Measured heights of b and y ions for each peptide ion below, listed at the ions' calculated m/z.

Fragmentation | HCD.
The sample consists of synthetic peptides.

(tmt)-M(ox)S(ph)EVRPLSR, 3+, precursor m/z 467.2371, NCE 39
175.119 15 y1
236.648 8 y4^2
262.151 4 y2
314.698 4 y5^2
364.232 100 y6^2
375.235 4 y3
377.206 1 b1
428.754 7 y7^2
472.288 52 y4

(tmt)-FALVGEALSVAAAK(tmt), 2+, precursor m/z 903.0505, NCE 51
376.276 14 y1
377.239 89 b1
447.313 9 y2
448.276 100 b2
518.350 7 y3
561.360 49 b3
589.387 5 y4
660.428 16 b4
688.456 1 y5
717.450 14 b5
775.488 1 y6
846.492 16 b6
917.529 7 b7
1030.613 1 b8

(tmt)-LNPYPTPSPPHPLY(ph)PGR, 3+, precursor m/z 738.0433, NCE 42
175.119 20 y1
329.193 21 y3
343.254 18 b1
391.683 6 y6^2
457.297 100 b2
460.213 7 y7^2
554.350 12 b3
557.266 8 y9^2
572.223 6 y4
685.307 8 y5
717.413 48 b4
782.360 60 y6
915.514 12 b6
919.419 7 y7
1016.471 10 y8
1099.599 5 b8
1113.524 4 y9
1297.609 2 y11

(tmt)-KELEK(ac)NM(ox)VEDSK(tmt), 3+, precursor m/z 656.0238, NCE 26
376.276 29 y1
450.274 9 b5^2
463.308 30 y2
477.244 8 y6^2
487.308 9 b2
507.295 17 b6^2
534.266 5 y7^2
578.335 43 y3
580.813 88 b7^2
600.392 9 b3
619.318 12 y8^2
630.347 28 b8^2
694.868 8 b9^2
707.377 100 y4
729.434 25 b4
752.382 8 b10^2
806.446 38 y5
899.540 21 b5
953.481 6 y6
1013.583 9 b6
1067.524 7 y7

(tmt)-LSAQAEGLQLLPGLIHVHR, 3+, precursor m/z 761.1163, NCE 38
175.119 24 y1
274.656 3 y4^2
312.178 11 y2
343.254 13 b1
387.740 1 y6^2
411.246 8 y3
416.251 3 y7^2
430.286 11 b2
464.777 7 y8^2
501.323 21 b3
548.305 17 y4
629.382 55 b4
661.389 9 y5
700.419 33 b5
774.473 3 y6
829.462 34 b6
831.495 13 y7
886.483 100 b7
928.548 89 y8
999.567 28 b8
1041.632 14 y9
1127.626 19 b9
1154.716 9 y10
1240.710 3 b10
1282.774 3 y11

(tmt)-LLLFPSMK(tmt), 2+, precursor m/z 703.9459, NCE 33
343.254 42 b1
346.204 1 y4^2
376.276 13 y1
419.738 1 y5^2
456.338 43 b2
507.316 5 y2
569.422 57 b3
594.348 5 y3
691.401 100 y4
716.491 55 b4
838.469 36 y5
900.576 1 b6
951.553 17 y6
1031.616 2 b7
1064.638 16 y7

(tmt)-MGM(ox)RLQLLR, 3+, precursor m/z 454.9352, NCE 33
175.119 100 y1
201.147 2 y3^2
265.176 1 y4^2
288.203 18 y2
321.719 4 y5^2
361.211 11 b1
399.769 25 y6^2
401.287 41 y3
417.730 4 b5^2
418.232 25 b2
481.759 24 b6^2
501.797 4 y8^2
529.346 44 y4
538.301 24 b7^2
594.843 16 b8^2
642.430 30 y5

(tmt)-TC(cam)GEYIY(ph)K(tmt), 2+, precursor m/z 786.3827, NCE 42
331.218 74 b1
376.276 88 y1
448.230 1 y4^2
491.249 32 b2
548.270 26 b3
619.305 53 y2
677.313 100 b4
732.389 22 y3
840.376 69 b5
895.453 19 y4
953.460 29 b6
1024.495 2 y5
1081.517 7 y6
1196.490 4 b7
1241.547 3 y7

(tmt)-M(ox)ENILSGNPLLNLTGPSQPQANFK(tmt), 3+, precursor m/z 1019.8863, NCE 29
376.276 15 y1
467.271 15 y6^2
506.248 2 b2
523.344 10 y2
620.291 2 b3
623.343 8 y9^2
637.387 12 y3
651.854 8 y10^2
702.378 3 y11^2
708.424 13 y4
733.375 14 b4
758.920 1 y12^2
836.483 3 y5
846.459 23 b5
933.536 100 y6
977.552 2 y16^2
990.513 7 b7
1061.594 5 y7
1104.556 51 b8
1148.626 3 y8
1201.608 2 b9
1245.679 26 y9
1302.700 30 y10
1314.693 8 b10
1403.748 20 y11
1427.777 8 b11
1516.832 3 y12
1541.819 4 b12
1630.875 5 y13
1654.904 4 b13
1755.951 3 b14
1812.973 2 b15

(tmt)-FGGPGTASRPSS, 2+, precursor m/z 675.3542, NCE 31
290.135 38 y3
377.239 29 b1
434.260 11 b2
446.236 2 y4
491.282 18 b3
530.790 100 b9^2
533.268 3 y5
579.317 3 b10^2
588.334 3 b4
604.305 5 y6
622.833 20 b11^2
645.356 6 b5
705.353 3 y7
746.403 11 b6
762.374 2 y8
817.441 10 b7
859.427 13 y9
904.473 7 b8
916.448 9 y10
973.470 28 y11

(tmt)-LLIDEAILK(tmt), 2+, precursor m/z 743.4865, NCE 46
343.254 100 b1
376.276 44 y1
456.338 62 b2
489.360 33 y2
569.422 15 b3
602.444 11 y3
673.481 8 y4
684.449 55 b4
802.524 7 y5
813.492 41 b5
884.529 25 b6
917.551 5 y6
997.613 6 b7
1030.635 2 y7
1143.719 1 y8